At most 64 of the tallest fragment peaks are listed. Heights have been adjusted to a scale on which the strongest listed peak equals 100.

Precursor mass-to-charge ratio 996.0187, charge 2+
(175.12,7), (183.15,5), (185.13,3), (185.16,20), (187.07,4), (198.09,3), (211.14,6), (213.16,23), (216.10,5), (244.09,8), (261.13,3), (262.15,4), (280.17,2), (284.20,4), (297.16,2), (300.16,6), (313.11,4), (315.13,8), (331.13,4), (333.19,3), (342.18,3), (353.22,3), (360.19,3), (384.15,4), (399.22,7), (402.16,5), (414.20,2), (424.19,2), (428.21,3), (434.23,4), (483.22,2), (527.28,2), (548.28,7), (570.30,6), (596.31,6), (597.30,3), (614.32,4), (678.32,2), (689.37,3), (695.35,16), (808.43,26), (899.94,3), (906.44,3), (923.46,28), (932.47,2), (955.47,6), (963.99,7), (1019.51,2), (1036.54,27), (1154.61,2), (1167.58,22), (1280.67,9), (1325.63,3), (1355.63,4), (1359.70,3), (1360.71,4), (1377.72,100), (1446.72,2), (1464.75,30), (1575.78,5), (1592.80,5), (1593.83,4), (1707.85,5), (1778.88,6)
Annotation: 175.12 y1 +R | 262.15 y2 +S | 333.19 y3 +A | 434.23 y4 +T | 548.28 y5 +N | 695.35 y6 +F | 808.43 y7 +I | 923.46 y8 +D | 1036.54 y9 +L | 1167.58 y10 +M | 1280.67 y11 +L | 1377.72 y12 +P | 689.37 y12^2 | 1464.75 y13 +S | 1592.80 y14 +Q | 1707.85 y15 +D | 1778.88 y16 +A | 213.16 b2 +VL | 284.20 b3 +A | 399.22 b4 +D | 527.28 b5 +Q | 614.32 b6 +S | 678.32 y6-17 | 906.44 y8-17 | 1019.51 y9-17 | 1359.70 y12-18 | 1446.72 y13-18 | 1575.78 y14-17 | 596.31 b6-18 | 185.16 a2 | 183.15 int PL-28 | 185.13 int LA | 187.07 int AD | 198.09 int QS-18 | 211.14 int PL | 216.10 int QS | 244.09 int DQ | 300.16 int LAD | 313.11 int DQS-18 | 315.13 int ADQ | 331.13 int DQS | 342.18 int PLM | 402.16 int ADQS | 428.21 int LADQ | 570.30 int PLMLD | 1360.71 y12-18 13C
Sequence: VLADQSPLMLDIFNTASR
Posterior probability: 99%
Alternatives: none
Chemical formula: C87H143N23O28S | Theoretical neutral mass: 1990.0194 Da | Explained intensity: 89% | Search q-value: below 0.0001 | From protein: Coatomer subunit beta (DPMN_050297, A0A9D4HM55) | Species: Dreissena polymorpha | Order not fixed by the main ion series: V1-L2

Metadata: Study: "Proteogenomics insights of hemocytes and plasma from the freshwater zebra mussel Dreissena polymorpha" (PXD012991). Organism: Dreissena polymorpha. Protease used: trypsin. Data were collected on Q Exactive.